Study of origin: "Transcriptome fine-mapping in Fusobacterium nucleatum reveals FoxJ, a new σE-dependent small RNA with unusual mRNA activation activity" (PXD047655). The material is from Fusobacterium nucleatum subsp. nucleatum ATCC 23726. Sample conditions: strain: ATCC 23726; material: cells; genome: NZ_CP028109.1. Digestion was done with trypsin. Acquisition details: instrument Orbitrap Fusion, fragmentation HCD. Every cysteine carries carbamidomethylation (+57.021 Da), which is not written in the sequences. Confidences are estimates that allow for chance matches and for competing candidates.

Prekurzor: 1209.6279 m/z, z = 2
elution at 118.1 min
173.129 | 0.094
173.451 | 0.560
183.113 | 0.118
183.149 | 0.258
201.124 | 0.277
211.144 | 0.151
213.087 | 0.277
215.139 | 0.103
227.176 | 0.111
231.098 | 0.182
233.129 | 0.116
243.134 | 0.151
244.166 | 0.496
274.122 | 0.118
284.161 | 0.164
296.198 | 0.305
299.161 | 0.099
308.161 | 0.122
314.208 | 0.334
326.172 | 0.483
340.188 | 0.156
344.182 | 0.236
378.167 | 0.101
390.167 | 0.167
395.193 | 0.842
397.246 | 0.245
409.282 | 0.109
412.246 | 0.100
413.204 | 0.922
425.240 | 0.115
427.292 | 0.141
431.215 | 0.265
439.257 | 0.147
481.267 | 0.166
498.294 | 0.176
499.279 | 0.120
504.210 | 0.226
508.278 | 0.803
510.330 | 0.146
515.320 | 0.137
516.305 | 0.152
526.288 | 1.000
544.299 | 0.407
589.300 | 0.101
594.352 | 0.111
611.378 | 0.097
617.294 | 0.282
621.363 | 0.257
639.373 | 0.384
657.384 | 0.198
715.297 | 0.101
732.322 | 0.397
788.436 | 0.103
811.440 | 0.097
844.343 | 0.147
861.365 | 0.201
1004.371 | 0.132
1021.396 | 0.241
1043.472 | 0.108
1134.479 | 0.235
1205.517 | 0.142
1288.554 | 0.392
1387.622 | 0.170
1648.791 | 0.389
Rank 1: ETISLIIPYENLDECIATVPK
Conf.: 90%
Chemical formula: C108H176N24O36S | Monoisotopic mass: 2417.2400 Da | Precursor mass error: +0.5 ppm | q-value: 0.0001 | From protein: Putative glycolate oxidase, subunit GlcD (glcD, D5REL4) | Protein's organism: Fusobacterium nucleatum | Precursor neutral mass: 2417.241 Da
Fragment assignments:
b5-H2O 526.29
b4-H2O 413.20
y2 244.17
b3-H2O 326.17
b5 544.30
internal PYENLD 732.32
y14 1648.79
b6-H2O 639.37
internal ISL 314.21
internal ISL-H2O 296.20
internal PYENL 617.29
b2-H2O 213.09
b4 431.22
b3 344.18
internal PYEN 504.21
b6 657.38
b2 231.10
y5-NH3 498.29
internal PYE 390.17
a5 516.31
internal ISLI 427.29
y5 515.32
y7 788.44
y6-NH3 611.38